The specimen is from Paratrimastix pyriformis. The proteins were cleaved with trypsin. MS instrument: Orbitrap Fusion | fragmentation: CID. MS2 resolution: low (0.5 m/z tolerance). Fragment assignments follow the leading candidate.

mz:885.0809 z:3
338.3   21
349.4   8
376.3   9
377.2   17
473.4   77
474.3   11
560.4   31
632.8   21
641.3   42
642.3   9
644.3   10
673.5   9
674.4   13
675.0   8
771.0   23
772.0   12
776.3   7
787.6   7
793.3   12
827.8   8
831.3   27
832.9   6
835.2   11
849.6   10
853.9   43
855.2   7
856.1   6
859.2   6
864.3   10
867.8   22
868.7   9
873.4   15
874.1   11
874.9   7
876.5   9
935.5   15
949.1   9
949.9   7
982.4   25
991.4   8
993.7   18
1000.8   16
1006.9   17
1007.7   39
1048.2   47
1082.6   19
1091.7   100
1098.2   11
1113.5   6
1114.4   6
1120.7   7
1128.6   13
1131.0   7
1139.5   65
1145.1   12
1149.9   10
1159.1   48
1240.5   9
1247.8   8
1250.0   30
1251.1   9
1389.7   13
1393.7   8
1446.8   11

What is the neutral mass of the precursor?
2652.221 Da, which is the difference m/z − 1.00728 multiplied by 3.

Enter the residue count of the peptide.
Residues: 20.

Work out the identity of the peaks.
* 641.3 = y5
* 831.3 = y13++
* 982.4 = y8-H2O
* 771.0 = b11++
* 632.8 = b9++
* 338.3 = y2
* 993.7 = b7
* 1006.9 = b15++
* 377.2 = b1
* 1389.7 = y11
* 1149.9 = b8 or b18-H2O++
* 644.3 = b4
* 1240.5 = b19++
* 642.3 = y5 M+1
* 827.8 = b12++
* 1393.7 = b10-H2O
* 1247.8 = b9-NH3
* 349.4 = a1
* 949.9 = b14++
* 1113.5 = y9

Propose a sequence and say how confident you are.
[TMT6plex]-FPGLFSDRDFEIDEDSSEYR (prob. 0.99)

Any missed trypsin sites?
The missed-cleavage count is 1, with no cut after R8.

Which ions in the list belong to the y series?
y2, y5, y9, y11 and y13.

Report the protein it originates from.
Nucleolar protein 10 (PAPYR_9278, A0ABQ8UDI8), residues 687 to 706.

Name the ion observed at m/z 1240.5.
Identity of m/z 1240.5: b19++ - the first 19 residues (FPGLFSDRDFEIDEDSSEY), charge 2+.